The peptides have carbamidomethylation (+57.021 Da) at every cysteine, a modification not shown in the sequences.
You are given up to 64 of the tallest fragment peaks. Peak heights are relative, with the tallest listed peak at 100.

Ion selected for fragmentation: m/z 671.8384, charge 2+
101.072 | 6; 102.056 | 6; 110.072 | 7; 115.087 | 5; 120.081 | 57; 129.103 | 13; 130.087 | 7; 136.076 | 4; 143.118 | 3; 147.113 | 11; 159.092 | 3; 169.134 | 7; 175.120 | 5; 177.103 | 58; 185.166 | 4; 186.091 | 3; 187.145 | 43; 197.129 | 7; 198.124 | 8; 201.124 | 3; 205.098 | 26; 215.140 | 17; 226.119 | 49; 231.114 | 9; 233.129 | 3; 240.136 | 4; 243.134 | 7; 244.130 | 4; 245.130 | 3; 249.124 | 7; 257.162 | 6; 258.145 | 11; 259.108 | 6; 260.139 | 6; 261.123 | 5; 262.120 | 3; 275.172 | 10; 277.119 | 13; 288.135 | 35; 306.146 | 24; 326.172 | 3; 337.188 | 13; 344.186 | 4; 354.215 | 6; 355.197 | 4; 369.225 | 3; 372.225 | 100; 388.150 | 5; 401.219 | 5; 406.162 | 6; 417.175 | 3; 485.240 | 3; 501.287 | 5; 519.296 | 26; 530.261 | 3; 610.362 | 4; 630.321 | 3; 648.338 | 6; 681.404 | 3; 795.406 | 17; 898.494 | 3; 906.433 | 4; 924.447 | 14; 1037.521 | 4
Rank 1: GFTLEFEFPQK (99%)
Formula: C65H91N13O18 | Explained intensity: 85% | Cleavages seen: 9 of 10 | From protein: RNA binding effector protein Scp160 (NCU03897, V5IM50) | Location: 703-713 | Species: Neurospora crassa | Observed mass: 1341.662 Da | Stretches of unproven order: G1-F2
Peak annotations: 101.072 -> immonium Q, 102.056 -> immonium E, 120.081 -> immonium F, 129.103 -> y1-H2O, 130.087 -> y1-NH3, 147.113 -> y1, 177.103 -> a2, 187.145 -> internal-TL-CO, 197.129 -> internal-TL-H2O, 198.124 -> internal-PQ-CO, 205.098 -> b2, 215.140 -> internal-TL, 226.119 -> internal-PQ, 231.114 -> internal-FT-H2O, 243.134 -> internal-LE, 245.130 -> internal-FP, 249.124 -> internal-FT, 257.162 -> y2-H2O, 258.145 -> y2-NH3, 259.108 -> internal-EF-H2O, 275.172 -> y2, 277.119 -> internal-EF, 288.135 -> b3-H2O, 306.146 -> b3, 354.215 -> y3-H2O, 355.197 -> y3-NH3, 372.225 -> y3, 388.150 -> internal-EFE-H2O, 401.219 -> b4-H2O, 406.162 -> internal-EFE, 501.287 -> y4-H2O, 519.296 -> y4, 530.261 -> b5-H2O, 630.321 -> y5-H2O, 648.338 -> y5, 795.406 -> y6, 906.433 -> y7-H2O, 924.447 -> y7

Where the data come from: Organism of origin: Neurospora crassa. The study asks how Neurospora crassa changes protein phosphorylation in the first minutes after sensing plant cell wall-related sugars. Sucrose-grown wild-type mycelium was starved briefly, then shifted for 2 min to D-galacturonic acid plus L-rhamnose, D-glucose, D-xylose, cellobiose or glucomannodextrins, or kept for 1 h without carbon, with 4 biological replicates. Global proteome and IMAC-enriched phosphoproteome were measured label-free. The sample: strain: FGSC 2489; genotype: wild type; medium: Vogel's salts, pre-grown on 2% sucrose; treatment: cellobiose; dose: 0.5%; time: 2 minute. The digesting enzyme was trypsin. Mass spectrometer: Q Exactive.